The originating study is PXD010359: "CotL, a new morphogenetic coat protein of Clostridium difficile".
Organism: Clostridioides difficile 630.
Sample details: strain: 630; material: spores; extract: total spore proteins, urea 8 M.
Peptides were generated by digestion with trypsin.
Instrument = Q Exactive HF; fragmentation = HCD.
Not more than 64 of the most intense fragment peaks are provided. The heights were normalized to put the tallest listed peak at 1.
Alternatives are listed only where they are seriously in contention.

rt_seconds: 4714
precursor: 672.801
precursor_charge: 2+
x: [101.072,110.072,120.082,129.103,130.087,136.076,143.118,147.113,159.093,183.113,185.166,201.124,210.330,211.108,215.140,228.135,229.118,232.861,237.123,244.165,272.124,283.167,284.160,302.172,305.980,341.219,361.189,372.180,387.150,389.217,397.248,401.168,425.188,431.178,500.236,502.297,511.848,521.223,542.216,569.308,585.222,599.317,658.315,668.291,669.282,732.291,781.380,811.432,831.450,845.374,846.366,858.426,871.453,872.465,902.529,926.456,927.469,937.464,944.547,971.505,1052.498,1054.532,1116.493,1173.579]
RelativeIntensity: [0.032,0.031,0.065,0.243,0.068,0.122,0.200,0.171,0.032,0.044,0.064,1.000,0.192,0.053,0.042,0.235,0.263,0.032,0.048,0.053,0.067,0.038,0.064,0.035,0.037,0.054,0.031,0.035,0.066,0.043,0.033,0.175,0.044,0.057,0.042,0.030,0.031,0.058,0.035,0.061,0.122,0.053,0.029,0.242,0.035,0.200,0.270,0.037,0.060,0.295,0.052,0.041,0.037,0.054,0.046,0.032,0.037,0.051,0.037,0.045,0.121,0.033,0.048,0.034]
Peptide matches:
- DIDGVIFC[Carbamidomethyl]MM[Oxidation]K: 50%
- DIDGVIFC[Carbamidomethyl]M[Oxidation]MK: 45%
Localization is not certain.
Source protein: (R)-2-hydroxyisocaproyl-CoA dehydratase beta subunit (hadC, Q5U923)
Position in protein: 313-323
Organism: Clostridioides difficile
Neutral mass: 1343.587 Da
Identified fragments (first sequence):
m/z 120.082: imm. F
m/z 129.103: y1-H2O
m/z 130.087: y1-NH3
m/z 147.113: y1
m/z 201.124: a2
m/z 211.108: b2-H2O
m/z 229.118: b2
m/z 272.124: int DGV
m/z 361.189: y3-CH4SO
m/z 401.168: b4
m/z 425.188: y3
m/z 500.236: b5
m/z 521.223: y4-CH4SO
m/z 585.222: y4
m/z 668.291: y5-CH4SO
m/z 732.291: y5
m/z 781.380: y6-CH4SO
m/z 845.374: y6
m/z 937.464: y8-CH4SO
m/z 1052.498: y9-CH4SO
m/z 1116.493: y9
Apparently also in the isolation window: TSIVIDTILNQK, charge 2, m/z 672.89; its peaks: b3 302.172, y3 389.217, y4 502.297, y8 944.547